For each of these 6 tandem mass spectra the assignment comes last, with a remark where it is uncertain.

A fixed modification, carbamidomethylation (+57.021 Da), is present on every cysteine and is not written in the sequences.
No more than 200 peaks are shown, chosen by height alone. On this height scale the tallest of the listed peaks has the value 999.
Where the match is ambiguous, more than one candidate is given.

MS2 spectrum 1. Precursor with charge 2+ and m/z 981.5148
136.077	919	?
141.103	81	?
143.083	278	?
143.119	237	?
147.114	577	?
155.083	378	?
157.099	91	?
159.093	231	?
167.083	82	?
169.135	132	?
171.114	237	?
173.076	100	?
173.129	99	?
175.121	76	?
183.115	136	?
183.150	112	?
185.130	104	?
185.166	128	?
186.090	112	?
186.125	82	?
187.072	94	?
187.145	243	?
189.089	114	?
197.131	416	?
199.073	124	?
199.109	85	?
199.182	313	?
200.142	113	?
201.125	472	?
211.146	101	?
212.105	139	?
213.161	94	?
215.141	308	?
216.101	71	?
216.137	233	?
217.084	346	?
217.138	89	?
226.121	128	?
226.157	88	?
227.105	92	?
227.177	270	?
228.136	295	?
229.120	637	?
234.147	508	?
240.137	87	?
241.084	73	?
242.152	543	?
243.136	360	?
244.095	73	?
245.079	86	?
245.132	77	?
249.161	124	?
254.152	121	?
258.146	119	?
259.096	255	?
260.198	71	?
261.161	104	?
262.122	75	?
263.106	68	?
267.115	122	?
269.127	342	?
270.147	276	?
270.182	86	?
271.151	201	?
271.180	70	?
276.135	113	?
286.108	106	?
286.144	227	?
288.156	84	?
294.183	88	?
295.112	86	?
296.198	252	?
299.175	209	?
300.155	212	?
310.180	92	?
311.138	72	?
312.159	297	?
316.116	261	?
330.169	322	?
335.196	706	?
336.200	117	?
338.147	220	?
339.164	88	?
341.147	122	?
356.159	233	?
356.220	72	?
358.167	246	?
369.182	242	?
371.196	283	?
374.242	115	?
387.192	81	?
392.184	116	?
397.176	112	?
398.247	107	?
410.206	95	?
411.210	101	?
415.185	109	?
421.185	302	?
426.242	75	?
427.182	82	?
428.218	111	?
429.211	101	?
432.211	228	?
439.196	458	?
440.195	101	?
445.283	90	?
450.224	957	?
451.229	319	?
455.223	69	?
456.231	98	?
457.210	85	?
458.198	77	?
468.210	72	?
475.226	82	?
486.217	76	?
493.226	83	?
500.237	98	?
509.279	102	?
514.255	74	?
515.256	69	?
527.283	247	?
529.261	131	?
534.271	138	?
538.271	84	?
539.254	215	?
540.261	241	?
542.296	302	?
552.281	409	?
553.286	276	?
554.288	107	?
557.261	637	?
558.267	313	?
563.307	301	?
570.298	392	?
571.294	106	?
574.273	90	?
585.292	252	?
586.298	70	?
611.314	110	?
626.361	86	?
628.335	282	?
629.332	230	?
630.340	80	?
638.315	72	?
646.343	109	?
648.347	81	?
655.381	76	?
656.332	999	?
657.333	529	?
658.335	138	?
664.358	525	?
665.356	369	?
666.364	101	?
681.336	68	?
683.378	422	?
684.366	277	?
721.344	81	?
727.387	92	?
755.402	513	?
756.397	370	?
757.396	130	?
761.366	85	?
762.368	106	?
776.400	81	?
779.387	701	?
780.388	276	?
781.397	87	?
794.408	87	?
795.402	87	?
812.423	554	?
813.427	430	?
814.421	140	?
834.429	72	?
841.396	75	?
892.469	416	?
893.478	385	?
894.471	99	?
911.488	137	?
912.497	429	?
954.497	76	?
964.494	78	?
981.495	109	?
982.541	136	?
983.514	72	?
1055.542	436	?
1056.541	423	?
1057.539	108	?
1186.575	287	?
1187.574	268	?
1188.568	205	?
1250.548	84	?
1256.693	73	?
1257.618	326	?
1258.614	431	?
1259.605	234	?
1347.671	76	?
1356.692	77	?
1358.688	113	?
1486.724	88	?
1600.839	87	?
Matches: unassigned

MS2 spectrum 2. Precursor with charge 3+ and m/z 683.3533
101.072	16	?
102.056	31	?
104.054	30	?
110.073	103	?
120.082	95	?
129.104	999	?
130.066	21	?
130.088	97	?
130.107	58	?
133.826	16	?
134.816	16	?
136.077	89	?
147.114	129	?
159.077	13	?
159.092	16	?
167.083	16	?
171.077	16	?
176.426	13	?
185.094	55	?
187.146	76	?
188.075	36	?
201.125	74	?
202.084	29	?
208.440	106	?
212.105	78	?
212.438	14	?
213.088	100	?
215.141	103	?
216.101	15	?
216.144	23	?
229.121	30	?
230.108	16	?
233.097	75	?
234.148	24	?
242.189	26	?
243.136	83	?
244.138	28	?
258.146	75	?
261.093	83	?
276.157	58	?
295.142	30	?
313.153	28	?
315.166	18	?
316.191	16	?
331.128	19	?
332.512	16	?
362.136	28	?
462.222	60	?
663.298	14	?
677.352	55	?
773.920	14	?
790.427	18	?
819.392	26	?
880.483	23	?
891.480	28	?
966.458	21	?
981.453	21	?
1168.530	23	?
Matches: no reliable match

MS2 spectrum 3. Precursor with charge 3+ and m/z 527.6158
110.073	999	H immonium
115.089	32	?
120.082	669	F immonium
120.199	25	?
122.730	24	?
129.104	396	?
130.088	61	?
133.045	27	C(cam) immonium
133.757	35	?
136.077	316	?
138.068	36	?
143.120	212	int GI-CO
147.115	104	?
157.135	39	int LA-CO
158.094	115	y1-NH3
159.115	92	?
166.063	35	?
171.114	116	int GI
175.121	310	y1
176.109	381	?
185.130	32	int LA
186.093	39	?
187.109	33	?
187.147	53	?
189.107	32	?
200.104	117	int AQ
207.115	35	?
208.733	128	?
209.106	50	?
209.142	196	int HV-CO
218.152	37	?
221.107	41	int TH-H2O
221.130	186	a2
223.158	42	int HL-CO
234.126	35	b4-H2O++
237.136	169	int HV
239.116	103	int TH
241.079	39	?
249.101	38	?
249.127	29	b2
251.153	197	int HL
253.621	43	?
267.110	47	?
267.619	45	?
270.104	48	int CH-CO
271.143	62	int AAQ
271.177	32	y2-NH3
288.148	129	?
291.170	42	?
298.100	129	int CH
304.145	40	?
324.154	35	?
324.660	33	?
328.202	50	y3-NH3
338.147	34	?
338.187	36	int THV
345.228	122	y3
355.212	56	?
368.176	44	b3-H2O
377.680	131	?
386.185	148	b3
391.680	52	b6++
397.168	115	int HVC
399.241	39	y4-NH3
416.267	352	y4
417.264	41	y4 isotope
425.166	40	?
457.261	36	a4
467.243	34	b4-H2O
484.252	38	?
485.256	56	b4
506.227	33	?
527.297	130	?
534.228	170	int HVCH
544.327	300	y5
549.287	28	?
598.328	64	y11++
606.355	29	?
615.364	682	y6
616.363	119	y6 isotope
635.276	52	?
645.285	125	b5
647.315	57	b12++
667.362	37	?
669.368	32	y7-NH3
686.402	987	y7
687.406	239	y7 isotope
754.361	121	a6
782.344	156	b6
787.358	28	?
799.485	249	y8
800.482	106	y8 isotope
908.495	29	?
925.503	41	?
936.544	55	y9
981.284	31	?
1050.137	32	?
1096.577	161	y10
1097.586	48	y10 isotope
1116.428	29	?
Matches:
1) FTHVCHLAAQAGIR [99%]
Formula: C69H109N23O18S; Matched intensity: 73%; Residues whose order the peaks leave open: F1-T2

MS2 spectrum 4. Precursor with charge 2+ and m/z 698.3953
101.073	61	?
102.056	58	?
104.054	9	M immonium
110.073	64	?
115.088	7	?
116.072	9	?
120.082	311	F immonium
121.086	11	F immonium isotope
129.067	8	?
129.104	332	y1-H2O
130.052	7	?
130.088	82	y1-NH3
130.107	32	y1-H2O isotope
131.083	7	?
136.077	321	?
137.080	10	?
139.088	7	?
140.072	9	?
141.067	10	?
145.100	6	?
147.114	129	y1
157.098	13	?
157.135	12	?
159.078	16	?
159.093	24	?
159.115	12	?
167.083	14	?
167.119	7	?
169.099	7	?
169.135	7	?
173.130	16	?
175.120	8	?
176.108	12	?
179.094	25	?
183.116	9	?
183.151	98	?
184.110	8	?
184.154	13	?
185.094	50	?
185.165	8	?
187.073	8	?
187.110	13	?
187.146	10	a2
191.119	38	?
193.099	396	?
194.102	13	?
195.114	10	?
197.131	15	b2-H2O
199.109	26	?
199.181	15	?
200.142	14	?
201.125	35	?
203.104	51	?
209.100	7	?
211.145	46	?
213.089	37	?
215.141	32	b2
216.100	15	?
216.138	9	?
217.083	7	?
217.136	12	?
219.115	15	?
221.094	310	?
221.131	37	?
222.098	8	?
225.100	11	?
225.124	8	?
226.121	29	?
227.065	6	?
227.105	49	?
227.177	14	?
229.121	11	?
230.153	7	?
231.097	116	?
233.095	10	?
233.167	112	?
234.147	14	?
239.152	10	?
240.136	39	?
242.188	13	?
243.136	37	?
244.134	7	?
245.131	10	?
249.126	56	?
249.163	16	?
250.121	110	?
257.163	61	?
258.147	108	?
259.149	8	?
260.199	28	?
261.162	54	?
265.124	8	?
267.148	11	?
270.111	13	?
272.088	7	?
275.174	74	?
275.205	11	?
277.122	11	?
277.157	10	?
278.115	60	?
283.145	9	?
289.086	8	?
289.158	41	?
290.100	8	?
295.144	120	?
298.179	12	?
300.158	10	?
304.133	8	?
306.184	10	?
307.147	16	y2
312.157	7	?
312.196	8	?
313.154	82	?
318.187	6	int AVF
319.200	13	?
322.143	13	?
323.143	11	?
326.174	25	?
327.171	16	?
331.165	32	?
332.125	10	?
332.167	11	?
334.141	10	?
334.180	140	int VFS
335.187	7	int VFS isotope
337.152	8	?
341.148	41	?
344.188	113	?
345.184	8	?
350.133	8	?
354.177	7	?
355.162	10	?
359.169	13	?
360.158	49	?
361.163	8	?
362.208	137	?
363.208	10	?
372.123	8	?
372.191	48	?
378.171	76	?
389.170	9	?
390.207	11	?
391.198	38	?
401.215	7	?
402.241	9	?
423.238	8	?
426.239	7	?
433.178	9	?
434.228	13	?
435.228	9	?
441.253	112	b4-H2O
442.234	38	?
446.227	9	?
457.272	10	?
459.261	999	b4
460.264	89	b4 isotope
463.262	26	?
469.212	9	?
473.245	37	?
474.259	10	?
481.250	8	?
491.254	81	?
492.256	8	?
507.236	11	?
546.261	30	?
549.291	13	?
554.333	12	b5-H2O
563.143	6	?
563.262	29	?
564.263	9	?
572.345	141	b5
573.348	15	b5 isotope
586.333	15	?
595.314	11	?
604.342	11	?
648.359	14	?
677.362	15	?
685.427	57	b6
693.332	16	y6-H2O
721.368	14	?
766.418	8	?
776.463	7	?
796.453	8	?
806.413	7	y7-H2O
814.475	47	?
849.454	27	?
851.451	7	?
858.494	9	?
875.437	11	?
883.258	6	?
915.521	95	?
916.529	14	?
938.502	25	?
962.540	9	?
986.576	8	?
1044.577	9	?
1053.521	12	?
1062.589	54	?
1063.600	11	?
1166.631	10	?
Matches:
1) TLLMLLAVFSCK [99%]
Formula: C64H110N14O16S2; Matched intensity: 33%; Residues whose order the peaks leave open: T1-L2, L3-M4, A7-S10

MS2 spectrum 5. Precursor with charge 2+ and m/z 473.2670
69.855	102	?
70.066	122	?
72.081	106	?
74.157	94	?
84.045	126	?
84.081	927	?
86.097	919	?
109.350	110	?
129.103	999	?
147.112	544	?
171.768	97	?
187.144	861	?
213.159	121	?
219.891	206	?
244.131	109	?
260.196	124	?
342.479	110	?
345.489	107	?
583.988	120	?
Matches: none found

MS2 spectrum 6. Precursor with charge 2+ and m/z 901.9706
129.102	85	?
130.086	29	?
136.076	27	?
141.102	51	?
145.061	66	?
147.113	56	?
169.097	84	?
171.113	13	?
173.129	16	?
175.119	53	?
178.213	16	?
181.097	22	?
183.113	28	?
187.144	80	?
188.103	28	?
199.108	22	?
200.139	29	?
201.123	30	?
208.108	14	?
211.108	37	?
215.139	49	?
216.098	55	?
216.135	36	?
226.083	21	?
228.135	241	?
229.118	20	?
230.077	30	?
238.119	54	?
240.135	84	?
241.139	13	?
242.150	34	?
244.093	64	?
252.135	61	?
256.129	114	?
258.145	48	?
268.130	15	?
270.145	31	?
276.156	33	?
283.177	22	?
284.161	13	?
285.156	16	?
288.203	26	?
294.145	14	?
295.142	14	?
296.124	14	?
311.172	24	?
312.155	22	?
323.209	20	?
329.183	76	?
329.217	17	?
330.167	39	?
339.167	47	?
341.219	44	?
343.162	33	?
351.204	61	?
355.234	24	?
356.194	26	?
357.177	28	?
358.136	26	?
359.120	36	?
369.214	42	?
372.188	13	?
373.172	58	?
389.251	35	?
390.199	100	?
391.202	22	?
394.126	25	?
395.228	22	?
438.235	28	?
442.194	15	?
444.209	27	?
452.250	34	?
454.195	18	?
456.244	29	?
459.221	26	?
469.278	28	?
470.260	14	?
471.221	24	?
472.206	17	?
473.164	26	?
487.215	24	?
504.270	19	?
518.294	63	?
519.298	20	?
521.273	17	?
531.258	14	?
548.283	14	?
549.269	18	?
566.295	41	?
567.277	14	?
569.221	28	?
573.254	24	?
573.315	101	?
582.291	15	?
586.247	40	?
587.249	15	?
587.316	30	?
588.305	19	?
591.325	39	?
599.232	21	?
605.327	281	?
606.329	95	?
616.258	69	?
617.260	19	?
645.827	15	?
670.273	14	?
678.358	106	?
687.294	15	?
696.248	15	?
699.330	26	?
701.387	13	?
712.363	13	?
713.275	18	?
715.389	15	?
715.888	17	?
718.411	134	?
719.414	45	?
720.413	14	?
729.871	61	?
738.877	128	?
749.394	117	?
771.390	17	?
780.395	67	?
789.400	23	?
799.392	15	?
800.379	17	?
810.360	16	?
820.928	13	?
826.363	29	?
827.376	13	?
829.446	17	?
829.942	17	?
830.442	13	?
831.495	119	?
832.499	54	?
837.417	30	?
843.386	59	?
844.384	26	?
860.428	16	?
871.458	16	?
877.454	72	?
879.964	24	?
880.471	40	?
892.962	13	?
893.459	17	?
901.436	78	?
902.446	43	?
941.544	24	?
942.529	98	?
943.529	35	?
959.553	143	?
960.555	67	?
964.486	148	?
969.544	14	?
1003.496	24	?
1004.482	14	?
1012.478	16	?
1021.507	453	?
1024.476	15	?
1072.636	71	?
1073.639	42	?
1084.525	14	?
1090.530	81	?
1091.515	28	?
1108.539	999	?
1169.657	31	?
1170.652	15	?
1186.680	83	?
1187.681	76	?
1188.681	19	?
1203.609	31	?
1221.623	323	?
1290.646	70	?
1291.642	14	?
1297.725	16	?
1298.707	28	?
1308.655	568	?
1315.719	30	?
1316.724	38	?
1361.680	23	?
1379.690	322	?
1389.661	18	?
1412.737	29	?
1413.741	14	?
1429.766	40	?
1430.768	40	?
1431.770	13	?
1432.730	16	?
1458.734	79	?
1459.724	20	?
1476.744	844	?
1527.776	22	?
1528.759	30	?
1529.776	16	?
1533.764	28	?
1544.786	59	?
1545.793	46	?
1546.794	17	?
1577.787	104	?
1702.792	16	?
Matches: no peptide assigned

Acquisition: Organism: Borreliella burgdorferi. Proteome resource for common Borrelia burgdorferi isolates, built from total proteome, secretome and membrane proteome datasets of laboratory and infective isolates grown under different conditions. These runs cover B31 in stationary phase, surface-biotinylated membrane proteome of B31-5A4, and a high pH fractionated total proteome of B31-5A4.